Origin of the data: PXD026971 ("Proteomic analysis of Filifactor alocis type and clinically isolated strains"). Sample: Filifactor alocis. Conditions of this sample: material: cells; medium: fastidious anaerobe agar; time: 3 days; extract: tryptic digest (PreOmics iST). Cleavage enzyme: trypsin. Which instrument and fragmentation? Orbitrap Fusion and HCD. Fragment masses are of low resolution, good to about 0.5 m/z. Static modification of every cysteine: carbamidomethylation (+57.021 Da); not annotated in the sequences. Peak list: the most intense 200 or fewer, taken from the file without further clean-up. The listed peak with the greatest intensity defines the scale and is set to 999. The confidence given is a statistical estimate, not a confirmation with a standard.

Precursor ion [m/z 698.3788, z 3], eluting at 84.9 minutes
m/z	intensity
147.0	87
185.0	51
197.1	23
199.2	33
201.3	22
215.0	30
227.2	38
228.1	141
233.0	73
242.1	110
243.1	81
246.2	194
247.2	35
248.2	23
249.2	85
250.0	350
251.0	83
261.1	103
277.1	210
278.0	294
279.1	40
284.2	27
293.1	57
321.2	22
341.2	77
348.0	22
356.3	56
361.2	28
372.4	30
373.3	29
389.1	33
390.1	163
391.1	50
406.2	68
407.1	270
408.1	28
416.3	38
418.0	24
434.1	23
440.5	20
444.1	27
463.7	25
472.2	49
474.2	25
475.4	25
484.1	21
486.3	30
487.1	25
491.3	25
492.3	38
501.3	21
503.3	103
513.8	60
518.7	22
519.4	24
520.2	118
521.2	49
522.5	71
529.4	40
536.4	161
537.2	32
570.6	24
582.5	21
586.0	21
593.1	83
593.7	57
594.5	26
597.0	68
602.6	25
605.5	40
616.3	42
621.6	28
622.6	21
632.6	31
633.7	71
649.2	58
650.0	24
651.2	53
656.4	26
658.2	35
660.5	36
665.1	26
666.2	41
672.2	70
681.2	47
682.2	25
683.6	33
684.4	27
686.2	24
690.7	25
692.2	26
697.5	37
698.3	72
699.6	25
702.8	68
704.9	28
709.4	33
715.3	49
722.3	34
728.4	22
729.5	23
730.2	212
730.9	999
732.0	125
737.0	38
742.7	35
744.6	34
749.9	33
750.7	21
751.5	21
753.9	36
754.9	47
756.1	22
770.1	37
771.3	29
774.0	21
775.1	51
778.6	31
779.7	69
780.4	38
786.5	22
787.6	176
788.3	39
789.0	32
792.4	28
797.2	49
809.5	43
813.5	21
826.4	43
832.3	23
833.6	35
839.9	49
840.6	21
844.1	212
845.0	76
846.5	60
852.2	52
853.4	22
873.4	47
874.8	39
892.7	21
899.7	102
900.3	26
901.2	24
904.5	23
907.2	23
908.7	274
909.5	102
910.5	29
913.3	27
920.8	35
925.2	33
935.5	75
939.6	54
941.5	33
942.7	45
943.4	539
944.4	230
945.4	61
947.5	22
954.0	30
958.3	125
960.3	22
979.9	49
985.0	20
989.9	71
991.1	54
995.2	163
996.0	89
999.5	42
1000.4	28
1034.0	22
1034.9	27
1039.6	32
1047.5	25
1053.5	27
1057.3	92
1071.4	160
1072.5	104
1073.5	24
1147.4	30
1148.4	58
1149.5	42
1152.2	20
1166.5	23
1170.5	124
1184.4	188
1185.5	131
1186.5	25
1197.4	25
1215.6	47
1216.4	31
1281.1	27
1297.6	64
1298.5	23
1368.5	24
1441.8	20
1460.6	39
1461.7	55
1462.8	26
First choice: NYELIYILKPNLEEDVK (prob. 0.99)
PTMs: none
Calculated monoisotopic mass: 2092.1092 Da
Precursor error: +2.6 ppm
Protein: Small ribosomal subunit protein bS6 (rpsF, D6GT01)
Location: 3-19
Precursor neutral mass: 2092.115 Da
Peak annotations: 147.0 = y1; 246.2 = y2; 361.2 = y3; 943.4 = y8; 1071.4 = y9; 536.4 = y9^2+; 1184.4 = y10; 593.1 = y10^2+; 1297.6 = y11; 730.9 = y12^2+; 787.6 = y13^2+; 844.1 = y14^2+; 908.7 = y15^2+; 278.0 = b2; 407.1 = b3; 520.2 = b4; 228.1 = y2-H2O; 250.0 = a2; 408.1 = b3 isotope; 521.2 = b4 isotope; 944.4 = y8 isotope; 1072.5 = y9 isotope; 1185.5 = y10 isotope; 1298.5 = y11 isotope